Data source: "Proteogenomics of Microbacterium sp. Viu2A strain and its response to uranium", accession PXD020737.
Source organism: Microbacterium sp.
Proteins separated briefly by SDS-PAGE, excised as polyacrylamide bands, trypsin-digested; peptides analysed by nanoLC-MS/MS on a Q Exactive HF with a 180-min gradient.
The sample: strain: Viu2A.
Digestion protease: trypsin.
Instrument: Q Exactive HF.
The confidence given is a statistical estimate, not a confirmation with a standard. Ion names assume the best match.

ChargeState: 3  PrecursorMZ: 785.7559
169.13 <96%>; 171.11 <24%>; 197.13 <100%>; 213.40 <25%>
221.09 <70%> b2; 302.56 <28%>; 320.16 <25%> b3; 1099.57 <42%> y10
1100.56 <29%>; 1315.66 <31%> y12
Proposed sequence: YGVPVLAGIVADTPEEVRAAAEK, probability 60%
Neutral mass: 2354.246 Da